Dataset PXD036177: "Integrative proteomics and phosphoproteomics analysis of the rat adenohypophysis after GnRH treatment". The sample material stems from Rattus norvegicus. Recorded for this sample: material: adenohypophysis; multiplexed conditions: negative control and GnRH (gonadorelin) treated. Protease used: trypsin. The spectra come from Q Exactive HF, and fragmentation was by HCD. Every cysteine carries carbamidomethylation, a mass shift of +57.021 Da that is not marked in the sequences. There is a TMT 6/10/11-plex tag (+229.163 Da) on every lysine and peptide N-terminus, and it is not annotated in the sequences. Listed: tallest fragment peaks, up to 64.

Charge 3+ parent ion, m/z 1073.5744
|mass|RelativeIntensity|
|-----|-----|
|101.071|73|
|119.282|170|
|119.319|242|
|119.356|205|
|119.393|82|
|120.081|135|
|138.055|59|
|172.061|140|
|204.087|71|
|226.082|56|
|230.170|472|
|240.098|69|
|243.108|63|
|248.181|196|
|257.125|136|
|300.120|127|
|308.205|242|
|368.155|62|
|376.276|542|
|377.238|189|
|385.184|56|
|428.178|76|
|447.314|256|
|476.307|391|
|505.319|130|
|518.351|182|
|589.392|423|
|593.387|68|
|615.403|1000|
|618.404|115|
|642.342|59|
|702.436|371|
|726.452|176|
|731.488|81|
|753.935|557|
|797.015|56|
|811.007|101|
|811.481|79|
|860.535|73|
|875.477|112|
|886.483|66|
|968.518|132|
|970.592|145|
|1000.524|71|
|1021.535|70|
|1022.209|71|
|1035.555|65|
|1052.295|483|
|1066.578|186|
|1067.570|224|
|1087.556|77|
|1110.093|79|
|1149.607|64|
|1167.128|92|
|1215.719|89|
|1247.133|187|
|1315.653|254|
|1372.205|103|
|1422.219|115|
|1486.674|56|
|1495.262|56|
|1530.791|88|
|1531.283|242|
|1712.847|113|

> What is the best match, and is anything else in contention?
FVIHCNSPVWGADKCEELLEK (confidence 0.99)

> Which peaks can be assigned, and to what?
- y8++, 753.935
- y1, 376.276
- tag ion, 230.170
- b3, 589.392
- b2, 476.307
- y18++, 1315.653
- precursor-H2O+++, 1067.570
- b1, 377.238
- y17++, 1247.133
- y14++, 1066.578
- b4, 726.452
- Imm-F, 120.081
- y12++, 968.518
- y2, 505.319
- b20++, 1422.219
- y3, 618.404
- b13, 1712.847
- y11++, 875.477
- y19++, 1372.205
- y4, 731.488
- y15++, 1110.093
- b7, 1087.556
- y5, 860.535
- b6, 1000.524
- b5, 886.483
- b14++, 1035.555
- y7, 1149.607
- b9++, 642.342

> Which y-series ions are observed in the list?
y1, y2, y3, y4, y5, y7, y8, y11, y12, y14, y15, y17, y18 and y19.